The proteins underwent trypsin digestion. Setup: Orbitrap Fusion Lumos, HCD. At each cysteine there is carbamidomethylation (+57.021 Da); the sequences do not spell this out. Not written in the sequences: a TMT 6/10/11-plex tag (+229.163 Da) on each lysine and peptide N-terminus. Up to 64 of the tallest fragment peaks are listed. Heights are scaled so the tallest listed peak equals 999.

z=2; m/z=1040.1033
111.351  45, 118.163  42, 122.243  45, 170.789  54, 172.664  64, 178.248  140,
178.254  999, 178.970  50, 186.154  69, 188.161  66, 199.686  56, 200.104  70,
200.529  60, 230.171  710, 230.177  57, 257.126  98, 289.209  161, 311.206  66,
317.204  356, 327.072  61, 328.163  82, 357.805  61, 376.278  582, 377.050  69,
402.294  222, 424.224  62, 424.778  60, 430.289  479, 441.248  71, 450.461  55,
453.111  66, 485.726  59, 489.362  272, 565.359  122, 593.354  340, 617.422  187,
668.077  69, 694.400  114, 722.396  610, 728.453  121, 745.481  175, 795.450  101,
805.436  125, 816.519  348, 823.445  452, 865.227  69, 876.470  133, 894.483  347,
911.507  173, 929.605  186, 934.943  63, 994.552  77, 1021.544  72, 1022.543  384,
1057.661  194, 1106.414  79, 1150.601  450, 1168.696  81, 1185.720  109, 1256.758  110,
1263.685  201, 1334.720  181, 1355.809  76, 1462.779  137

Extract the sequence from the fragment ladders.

In neutral form, the 2+ precursor at m/z 1040.1033 has a mass of 2078.192 Da.

y ions, from the C-terminus, starting at water plus a proton (19.018):
y1 376.278: +357.260 = K(+229.16)
y2 489.362: +113.084 = L/I
y3 617.422: +128.060 = Q
y4 745.481: +128.059 = Q
y5 816.519: +71.038 = A
y6 929.605: +113.086 = L/I
y7 1057.661: +128.056 = Q
y8 1185.720: +128.059 = Q
y9 1256.758: +71.038 = A
Remaining mass between the last y ion and MH+: 822.44 = a stretch that the mass alone does not identify

b fragments, read from the N-terminus, starting with one proton (1.007):
b1 317.204: +316.197 = S with the terminal +229.16
b2 430.289: +113.085 = L/I
b3 593.354: +163.065 = Y
b4 722.396: +129.042 = E
b5 823.445: +101.049 = T
b6 894.483: +71.038 = A
b7 1022.543: +128.060 = Q
b8 1150.601: +128.058 = Q
b9 1263.685: +113.084 = L/I
b10 1334.720: +71.035 = A
b11 1462.779: +128.059 = Q
Beyond the last b ion, up to the whole peptide (MH+, less water): 598.41 = a stretch that the mass alone does not identify

It matches SIYETAQQLAQQIK, which is 2078.178 Da by calculation. Caveat: nothing in these steps tells L from I.

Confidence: confident
Marked peaks:
* 376.278 = y1
* 489.362 = y2
* 617.422 = y3
* 745.481 = y4
* 816.519 = y5
* 929.605 = y6
* 1057.661 = y7
* 1185.720 = y8
* 1256.758 = y9
* 317.204 = b1
* 430.289 = b2
* 593.354 = b3
* 722.396 = b4
* 823.445 = b5
* 894.483 = b6
* 1022.543 = b7
* 1150.601 = b8
* 1263.685 = b9
* 1334.720 = b10
* 1462.779 = b11
* 728.453 = y4-NH3
* 1168.696 = y8-NH3
* 805.436 = b5-H2O
* 876.470 = b6-H2O
* 289.209 = a1
* 402.294 = a2
* 565.359 = a3
* 694.400 = a4
* 795.450 = a5
* 994.552 = a7
* 200.104 = int. AQ
* 257.126 = int. QQ
* 328.163 = int. AQQ
* 441.248 = int. AQQL
* 230.171 = intact tag